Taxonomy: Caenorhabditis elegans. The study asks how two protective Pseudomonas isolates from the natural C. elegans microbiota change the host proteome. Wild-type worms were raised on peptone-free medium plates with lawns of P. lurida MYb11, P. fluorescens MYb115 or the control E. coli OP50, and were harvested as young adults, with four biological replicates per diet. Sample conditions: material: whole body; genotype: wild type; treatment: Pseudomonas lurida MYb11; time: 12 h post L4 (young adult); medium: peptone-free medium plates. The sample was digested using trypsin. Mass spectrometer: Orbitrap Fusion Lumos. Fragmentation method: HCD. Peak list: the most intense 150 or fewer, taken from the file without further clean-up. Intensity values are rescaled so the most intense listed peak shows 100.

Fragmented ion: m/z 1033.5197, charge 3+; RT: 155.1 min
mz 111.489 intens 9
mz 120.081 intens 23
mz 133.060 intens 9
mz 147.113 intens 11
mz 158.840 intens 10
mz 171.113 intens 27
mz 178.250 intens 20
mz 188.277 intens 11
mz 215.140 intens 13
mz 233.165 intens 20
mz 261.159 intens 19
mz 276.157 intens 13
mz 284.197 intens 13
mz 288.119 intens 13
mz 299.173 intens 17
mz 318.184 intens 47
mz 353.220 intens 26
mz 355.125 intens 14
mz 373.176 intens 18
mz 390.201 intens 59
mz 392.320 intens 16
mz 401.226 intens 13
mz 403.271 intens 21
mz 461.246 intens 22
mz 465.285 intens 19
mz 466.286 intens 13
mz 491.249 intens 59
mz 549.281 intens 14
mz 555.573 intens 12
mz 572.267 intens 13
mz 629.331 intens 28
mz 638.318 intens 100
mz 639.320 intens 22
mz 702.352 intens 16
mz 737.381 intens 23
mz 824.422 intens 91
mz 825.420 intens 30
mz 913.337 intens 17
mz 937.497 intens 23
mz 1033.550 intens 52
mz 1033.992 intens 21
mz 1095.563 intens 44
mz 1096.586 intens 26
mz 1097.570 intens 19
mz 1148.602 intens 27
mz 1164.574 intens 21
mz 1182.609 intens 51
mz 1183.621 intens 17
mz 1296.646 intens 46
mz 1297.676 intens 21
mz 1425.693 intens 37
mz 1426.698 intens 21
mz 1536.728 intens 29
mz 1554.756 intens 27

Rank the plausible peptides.
  VAFIESLTTADVQGLQENSGTLSVFTNEK: 99%

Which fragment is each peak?
147.113: y1; 276.157: y2; 390.201: y3; 491.249: y4; 638.318: y5; 737.381: y6; 824.422: y7; 937.497: y8; 1095.563: y10; 1182.609: y11; 1296.646: y12; 1425.693: y13; 171.113: b2; 318.184: b3; 1148.602: b11; 373.176: y3-NH3; 1536.728: y14-NH3; 629.331: b6-H2O; 215.140: int. LT; 288.119: int. TAD; 299.173: int. QGL; 461.246: int. AFIE; 120.081: Imm-F; 639.320: y5 M+1; 825.420: y7 M+1; 1183.621: y11 M+1; 1426.698: y13 M+1

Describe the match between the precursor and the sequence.
The theoretical value, m/z 1033.5225, yields a relative error of -2.7 ppm.

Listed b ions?
b2, b3 and b11.